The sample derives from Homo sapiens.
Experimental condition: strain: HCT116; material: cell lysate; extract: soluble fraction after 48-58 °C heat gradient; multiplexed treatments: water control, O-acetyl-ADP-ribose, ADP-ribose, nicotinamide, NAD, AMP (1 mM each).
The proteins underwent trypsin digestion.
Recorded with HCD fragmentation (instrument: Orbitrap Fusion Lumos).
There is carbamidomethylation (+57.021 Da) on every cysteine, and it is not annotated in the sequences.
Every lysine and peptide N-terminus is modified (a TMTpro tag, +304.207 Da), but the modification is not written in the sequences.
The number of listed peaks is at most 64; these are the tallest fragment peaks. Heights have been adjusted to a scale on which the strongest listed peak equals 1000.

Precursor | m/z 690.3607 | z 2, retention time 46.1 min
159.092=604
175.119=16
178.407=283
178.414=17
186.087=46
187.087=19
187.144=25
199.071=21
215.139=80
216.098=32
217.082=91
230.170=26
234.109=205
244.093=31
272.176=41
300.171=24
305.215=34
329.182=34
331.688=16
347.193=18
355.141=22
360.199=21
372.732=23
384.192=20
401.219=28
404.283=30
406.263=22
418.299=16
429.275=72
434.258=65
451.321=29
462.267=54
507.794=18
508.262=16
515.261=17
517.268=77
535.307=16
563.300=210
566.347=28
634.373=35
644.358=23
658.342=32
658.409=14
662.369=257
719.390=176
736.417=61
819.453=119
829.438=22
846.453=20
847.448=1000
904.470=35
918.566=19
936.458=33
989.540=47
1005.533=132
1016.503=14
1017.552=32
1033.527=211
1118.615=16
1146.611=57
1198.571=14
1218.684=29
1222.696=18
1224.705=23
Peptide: EEVGQWLTN (firm, 99%)
PTMs: only the fixed ones
Chemical formula: C55[13C]7H95N13[15N]2O20
Protein: CCR4-NOT transcription complex subunit 3 (CNOT3, O75175)
Protein positions: 122-130
Precursor neutral mass: 1378.707 Da
Cleavage: one end was not made by the enzyme
Order not fixed by the main ion series: T8-N9
Peak labels: 159.092: immonium W, 186.087: internal GQ, 187.144: internal LT-CO, 215.139: internal LT, 216.098: y2-H2O, 217.082: y2-NH3, 234.109: y2, 272.176: internal WL-CO, 300.171: internal WL, 305.215: tag ion, 329.182: y3-H2O, 347.193: y3, 401.219: internal WLT, 406.263: a1, 434.258: b1, 515.261: y4-H2O, 535.307: a2, 563.300: b2, 634.373: a3, 644.358: b3-H2O, 662.369: b3, 719.390: b4, 819.453: a5, 829.438: b5-H2O, 847.448: b5, 1005.533: a6, 1016.503: b6-NH3, 1033.527: b6, 1118.615: a7, 1146.611: b7